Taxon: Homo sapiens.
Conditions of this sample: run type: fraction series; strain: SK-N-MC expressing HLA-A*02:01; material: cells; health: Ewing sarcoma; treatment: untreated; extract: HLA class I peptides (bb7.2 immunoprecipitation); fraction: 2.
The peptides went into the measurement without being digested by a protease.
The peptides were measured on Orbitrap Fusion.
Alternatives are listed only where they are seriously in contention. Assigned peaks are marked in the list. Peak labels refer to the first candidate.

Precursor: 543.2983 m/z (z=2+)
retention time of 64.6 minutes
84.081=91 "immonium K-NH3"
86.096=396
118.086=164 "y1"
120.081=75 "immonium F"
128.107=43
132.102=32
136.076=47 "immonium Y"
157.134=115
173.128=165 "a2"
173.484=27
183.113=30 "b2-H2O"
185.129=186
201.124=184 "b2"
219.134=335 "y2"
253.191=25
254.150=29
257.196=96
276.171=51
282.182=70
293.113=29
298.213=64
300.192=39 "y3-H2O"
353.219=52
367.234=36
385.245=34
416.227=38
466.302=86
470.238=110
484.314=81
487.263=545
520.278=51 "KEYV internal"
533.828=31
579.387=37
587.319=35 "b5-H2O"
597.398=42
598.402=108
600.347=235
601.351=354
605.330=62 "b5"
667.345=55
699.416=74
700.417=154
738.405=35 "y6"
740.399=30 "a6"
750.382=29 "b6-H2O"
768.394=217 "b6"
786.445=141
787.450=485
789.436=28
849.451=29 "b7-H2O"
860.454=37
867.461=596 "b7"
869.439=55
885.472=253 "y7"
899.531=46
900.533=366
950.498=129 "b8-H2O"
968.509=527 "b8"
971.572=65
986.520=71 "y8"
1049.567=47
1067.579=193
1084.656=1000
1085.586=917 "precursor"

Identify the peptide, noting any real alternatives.
VTFKEYVTV - 0.99

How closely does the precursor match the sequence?
By calculation the m/z is 543.2975, which means an error of +1.5 ppm.

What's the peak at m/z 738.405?
The m/z 738.405 peak is y6, meaning the last 6 residues (KEYVTV), charge 1+.